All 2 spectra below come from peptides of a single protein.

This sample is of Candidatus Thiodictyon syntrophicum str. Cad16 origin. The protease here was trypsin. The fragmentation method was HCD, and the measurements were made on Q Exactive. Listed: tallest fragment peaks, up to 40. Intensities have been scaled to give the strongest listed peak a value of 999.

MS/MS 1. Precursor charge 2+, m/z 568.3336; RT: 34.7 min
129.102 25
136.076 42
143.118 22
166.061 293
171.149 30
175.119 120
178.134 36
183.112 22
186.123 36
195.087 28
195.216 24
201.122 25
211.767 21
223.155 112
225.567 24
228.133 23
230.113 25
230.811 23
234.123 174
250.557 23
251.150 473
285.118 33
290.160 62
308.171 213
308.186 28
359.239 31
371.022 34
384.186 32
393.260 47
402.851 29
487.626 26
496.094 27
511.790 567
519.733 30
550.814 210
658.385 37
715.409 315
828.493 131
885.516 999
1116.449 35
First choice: IHGIGAVEAIR (secure, 99%)
Interpreted peaks: 885.516 [y9], 511.790 [y10^2], 251.150 [b2], 715.409 [y7], 308.171 [b3], 828.493 [y8], 175.119 [y1], 223.155 [a2], 290.160 [b3-H2O], 658.385 [y6], 359.239 [y3], 195.087 [HG internal], 228.133 [GIG internal]

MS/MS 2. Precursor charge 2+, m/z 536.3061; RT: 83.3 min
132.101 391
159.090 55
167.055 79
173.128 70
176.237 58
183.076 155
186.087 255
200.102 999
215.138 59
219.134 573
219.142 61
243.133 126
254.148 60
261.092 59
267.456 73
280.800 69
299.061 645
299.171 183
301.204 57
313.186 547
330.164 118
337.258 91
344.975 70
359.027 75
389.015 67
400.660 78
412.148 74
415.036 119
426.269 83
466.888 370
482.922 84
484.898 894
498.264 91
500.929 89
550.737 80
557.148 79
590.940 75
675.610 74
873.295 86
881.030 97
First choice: AQIIGQLESL (secure, 99%)
Interpreted peaks: 200.102 [b2], 219.134 [y2], 313.186 [b3], 132.101 [y1], 299.171 [IGQ internal], 183.076 [b2-NH3], 330.164 [y3-H2O], 426.269 [b4]

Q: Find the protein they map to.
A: Adenylate kinase (adk, A0A2K8UGF3).

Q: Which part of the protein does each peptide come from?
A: IHGIGAVEAIR (199-209), AQIIGQLESL (210-219).

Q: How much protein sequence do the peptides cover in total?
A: Covered: 21 of 219 residues = 10%.